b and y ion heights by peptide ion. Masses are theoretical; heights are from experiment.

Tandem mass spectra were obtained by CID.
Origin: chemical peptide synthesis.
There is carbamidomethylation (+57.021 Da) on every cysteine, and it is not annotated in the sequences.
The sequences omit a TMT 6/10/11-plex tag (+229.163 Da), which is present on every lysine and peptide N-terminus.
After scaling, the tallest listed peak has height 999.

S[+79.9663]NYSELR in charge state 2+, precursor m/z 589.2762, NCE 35
175.119;80 y_1+,
288.203;999 y_2+,
334.174;10 y_5++,
397.169;120 b_1+,
417.246;80 y_3+,
504.278;180 y_4+,
511.211;60 b_2+,
667.341;90 y_5+,
674.275;180 b_3+,
761.307;30 b_4+,
781.384;230 y_6+,
890.349;360 b_5+,
1003.434;120 b_6+

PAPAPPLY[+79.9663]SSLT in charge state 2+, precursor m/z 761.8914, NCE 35
233.150;10 y_2+,
327.223;10 b_1+,
398.260;150 b_2+,
407.214;30 y_4+,
495.313;20 b_3+,
566.350;999 b_4+,
650.243;100 y_5+,
663.403;50 b_5+,
860.380;20 y_7+,
873.540;150 b_7+,
957.433;490 y_8+,
1028.470;20 y_9+,
1116.569;130 b_8+,
1125.523;70 y_10+,
1203.601;60 b_9+,
1290.633;120 b_10+

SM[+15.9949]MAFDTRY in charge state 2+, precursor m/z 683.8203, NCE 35
317.202;10 b_1+,
439.230;999 y_3+,
464.238;10 b_2+,
593.283;90 b_8++,
666.315;30 b_4+,
813.384;20 b_5+,
903.403;10 y_7+,
928.411;829 b_6+

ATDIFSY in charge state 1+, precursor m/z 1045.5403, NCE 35
301.207;20 b_1+,
402.255;50 b_2+,
517.282;999 b_3+,
630.366;529 b_4+,
777.434;599 b_5+,
864.466;370 b_6+

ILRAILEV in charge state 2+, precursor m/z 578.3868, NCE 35
342.242;50 b_4++,
343.254;60 b_1+,
360.213;10 y_3+,
398.784;130 b_5++,
407.263;10 y_7++,
455.326;270 b_6++,
456.338;60 b_2+,
473.297;10 y_4+,
519.847;999 b_7++,
612.439;20 b_3+,
683.477;20 b_4+,
700.435;20 y_6+,
796.561;60 b_5+,
813.519;120 y_7+,
909.645;80 b_6+,
1038.687;30 b_7+

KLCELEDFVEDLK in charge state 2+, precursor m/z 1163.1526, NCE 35
376.276;180 y_1+,
489.360;809 y_2+,
490.287;140 y_6++,
587.428;260 b_1+,
604.387;200 y_3+,
616.360;30 b_6++,
673.873;280 b_7++,
700.512;100 b_2+,
733.429;180 y_4+,
747.407;40 b_8++,
796.942;30 b_9++,
813.400;10 y_11++,
832.498;120 y_5+,
860.543;40 b_3+,
861.463;70 b_10++,
869.942;10 y_12++,
918.976;400 b_11++,
975.518;90 b_12++,
979.566;879 y_6+,
989.585;250 b_4+,
1094.593;240 y_7+,
1102.669;170 b_5+,
1223.636;80 y_8+,
1231.712;240 b_6+,
1336.720;170 y_9+,
1346.739;999 b_7+,
1465.762;70 y_10+,
1493.807;160 b_8+,
1592.876;140 b_9+,
1625.793;120 y_11+,
1721.918;190 b_10+,
1738.877;230 y_12+,
1836.945;719 b_11+,
1950.029;110 b_12+

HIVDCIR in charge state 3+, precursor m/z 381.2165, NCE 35
175.119;30 y_1+,
184.118;30 b_1++,
240.660;170 b_2++,
282.134;20 y_4++,
288.203;30 y_2+,
290.194;250 b_3++,
331.668;90 y_5++,
347.708;200 b_4++,
367.229;779 b_1+,
388.210;10 y_6++,
427.723;30 b_5++,
448.234;190 y_3+,
480.313;549 b_2+,
563.261;999 y_4+,
579.382;20 b_3+,
662.329;260 y_5+,
775.413;10 y_6+

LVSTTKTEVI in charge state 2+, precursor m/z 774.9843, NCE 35
343.254;120 b_1+,
442.323;100 b_2+,
529.355;40 b_3+,
544.858;80 b_6++,
554.327;10 y_8++,
595.381;100 b_7++,
603.861;20 y_9++,
630.402;40 b_4+,
659.903;999 b_8++,
709.437;450 b_9++,
731.450;60 b_5+,
818.518;40 y_5+,
919.566;50 y_6+,
1020.614;50 y_7+,
1107.646;180 y_8+,
1206.714;150 y_9+